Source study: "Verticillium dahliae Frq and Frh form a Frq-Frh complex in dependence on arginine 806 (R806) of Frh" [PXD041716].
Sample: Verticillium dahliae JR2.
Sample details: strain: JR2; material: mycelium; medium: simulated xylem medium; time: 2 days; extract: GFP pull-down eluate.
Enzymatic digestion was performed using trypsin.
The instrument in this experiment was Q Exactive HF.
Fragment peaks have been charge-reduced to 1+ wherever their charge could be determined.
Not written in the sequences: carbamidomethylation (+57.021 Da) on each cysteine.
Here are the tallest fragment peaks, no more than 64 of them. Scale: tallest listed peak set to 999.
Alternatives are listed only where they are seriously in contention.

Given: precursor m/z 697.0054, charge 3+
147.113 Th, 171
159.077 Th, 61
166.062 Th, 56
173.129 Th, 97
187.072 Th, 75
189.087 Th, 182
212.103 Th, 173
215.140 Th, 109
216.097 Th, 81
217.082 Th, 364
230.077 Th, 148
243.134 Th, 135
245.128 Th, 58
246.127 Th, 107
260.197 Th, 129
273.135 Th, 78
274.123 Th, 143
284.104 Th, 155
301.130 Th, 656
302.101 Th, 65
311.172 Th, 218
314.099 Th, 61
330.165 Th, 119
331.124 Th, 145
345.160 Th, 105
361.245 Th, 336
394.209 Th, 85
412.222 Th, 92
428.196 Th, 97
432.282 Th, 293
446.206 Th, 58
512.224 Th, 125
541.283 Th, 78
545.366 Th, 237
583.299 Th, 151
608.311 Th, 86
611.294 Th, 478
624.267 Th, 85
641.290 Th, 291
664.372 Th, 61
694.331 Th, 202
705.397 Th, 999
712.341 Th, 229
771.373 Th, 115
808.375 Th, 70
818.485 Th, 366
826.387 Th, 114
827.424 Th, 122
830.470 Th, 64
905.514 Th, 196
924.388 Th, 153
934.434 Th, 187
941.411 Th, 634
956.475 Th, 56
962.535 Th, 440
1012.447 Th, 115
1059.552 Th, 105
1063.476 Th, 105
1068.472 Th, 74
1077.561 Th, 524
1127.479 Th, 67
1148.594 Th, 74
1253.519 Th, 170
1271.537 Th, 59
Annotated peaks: [(147.113, "y1+"), (260.197, "y2+"), (361.245, "y3+"), (432.282, "y4+"), (545.366, "y5+"), (705.397, "y6+"), (818.485, "y7+"), (905.514, "y8+"), (962.535, "y9+"), (1077.561, "y10+"), (1148.594, "y11+"), (301.130, "b2+"), (512.224, "b4+"), (611.294, "b5+"), (712.341, "b6+"), (826.387, "b7+"), (941.411, "b8+"), (1012.447, "b9+"), (1127.479, "b10+"), (1271.537, "b12+"), (1059.552, "y10-H2O+"), (694.331, "b6-H2O+"), (808.375, "b7-H2O+"), (924.388, "b8-NH3+"), (1253.519, "b12-H2O+"), (273.135, "a2+"), (583.299, "a5+"), (159.077, "int. DA-CO"), (187.072, "int. DA"), (212.103, "int. PN"), (215.140, "int. TL"), (216.097, "int. TN"), (230.077, "int. ND"), (246.127, "int. IC-CO"), (274.123, "int. IC"), (302.101, "int. DAD"), (311.172, "int. PNV"), (331.124, "int. TND"), (345.160, "int. CLA"), (412.222, "int. PNVT"), (446.206, "int. CLAT"), (641.290, "int. PNVTND")]
Leading candidate: YHPNVTNDADGSICLATLK
Match confidence: 0.99
Mods: only the fixed ones
Elemental formula: C89H141N25O31S
Calculated monoisotopic mass: 2087.9946 Da
Error: -0.1 ppm
Matched intensity: 79%
Cleavages seen: 16 of 18
Peptide ends: one end was not made by the enzyme